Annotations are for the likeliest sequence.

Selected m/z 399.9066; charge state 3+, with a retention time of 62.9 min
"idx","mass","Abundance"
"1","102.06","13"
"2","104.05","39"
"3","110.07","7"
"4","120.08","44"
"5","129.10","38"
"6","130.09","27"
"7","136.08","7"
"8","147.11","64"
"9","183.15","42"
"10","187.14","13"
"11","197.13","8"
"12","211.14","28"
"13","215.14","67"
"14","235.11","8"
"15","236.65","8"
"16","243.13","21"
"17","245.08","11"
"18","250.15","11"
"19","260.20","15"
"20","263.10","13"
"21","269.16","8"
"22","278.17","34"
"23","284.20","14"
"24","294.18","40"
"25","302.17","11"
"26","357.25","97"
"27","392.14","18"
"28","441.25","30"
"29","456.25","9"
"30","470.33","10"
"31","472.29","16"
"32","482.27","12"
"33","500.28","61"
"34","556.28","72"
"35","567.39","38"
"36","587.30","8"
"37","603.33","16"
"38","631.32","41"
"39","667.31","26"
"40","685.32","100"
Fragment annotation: 102.06 imm. E | 104.05 imm. M | 129.10 y1-H2O | 130.09 y1-NH3 | 147.11 y1 | 260.20 y2 | 284.20 y5 2+ | 357.25 y3 | 456.25 y8-NH3 2+ | 470.33 y4 | 472.29 a4 | 482.27 b4-H2O | 500.28 b4 | 567.39 y5 | 603.33 a5 | 631.32 b5
Potential peptides:
- LRETMPLPLK [0.99]
Modified residues: none; Monoisotopic mass: 1196.6951 Da; Protein match: Regulator of G-protein signaling 7-binding protein (Rgs7bp, Q8BQP9)

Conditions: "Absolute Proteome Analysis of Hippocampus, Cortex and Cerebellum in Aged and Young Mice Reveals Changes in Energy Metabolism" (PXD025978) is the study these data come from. organism=Mus musculus. The sample: strain: C57BL/10J; extract: SDS lysate, MED FASP LysC and trypsin digest. Peptides were generated by digestion with trypsin. The peptide ions were fragmented by HCD; the mass spectrometer was Q Exactive HF.